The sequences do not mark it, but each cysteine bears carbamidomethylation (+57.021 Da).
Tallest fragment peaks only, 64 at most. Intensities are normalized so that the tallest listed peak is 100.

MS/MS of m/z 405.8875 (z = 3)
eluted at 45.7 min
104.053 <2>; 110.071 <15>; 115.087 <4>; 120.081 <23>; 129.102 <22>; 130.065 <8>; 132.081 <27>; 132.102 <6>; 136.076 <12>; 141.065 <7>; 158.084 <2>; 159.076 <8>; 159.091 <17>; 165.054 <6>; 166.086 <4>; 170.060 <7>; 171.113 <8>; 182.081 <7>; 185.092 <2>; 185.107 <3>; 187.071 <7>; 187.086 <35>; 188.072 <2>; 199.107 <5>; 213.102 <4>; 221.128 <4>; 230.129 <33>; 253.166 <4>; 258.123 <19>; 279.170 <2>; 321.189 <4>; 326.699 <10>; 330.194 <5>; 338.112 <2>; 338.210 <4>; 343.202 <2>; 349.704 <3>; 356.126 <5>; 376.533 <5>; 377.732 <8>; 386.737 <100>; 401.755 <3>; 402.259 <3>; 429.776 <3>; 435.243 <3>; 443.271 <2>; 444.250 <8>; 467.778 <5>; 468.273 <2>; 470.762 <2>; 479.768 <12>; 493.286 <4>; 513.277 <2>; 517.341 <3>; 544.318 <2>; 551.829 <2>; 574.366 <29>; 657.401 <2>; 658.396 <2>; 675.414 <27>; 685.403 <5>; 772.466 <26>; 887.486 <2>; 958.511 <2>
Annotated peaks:
y7++	386.737
a2	230.129
y5	574.366
y6	675.414
y7	772.466
b2	258.123
immonium W	159.091
y9++	479.768
y7-H2O++	377.732
y8++	444.250
int. PT-CO	171.113
int. TG	159.076
int. AD	187.071
int. TG-H2O	141.065
y1	132.102
int. PT	199.107
y6++	338.210
y8-H2O++	435.243
y4	517.341
int. GTRK	443.271
y8	887.486
int. PTGTR	513.277
y6-H2O	657.401
y9-H2O++	470.762
Putative peptide: AWADPTGTRKL (prob. 99%)
PTMs: none; Monoisotopic mass: 1214.6408 Da; Explained intensity: 56%; Backbone bonds with an ion: 7 of 10; Observed mass: 1214.641 Da

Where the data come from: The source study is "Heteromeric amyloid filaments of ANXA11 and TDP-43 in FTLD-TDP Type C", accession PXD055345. The analysed material came from Homo sapiens. Recorded for this sample: material: prefrontal cortex, sarkosyl-insoluble filament extract; clinical group: FTLD-TDP type C; extract: sarkosyl-insoluble, chymotrypsin digest; fraction: 4. The peptides come from proteins digested with chymotrypsin. The peptide ions were fragmented by HCD; the mass spectrometer was Q Exactive Plus.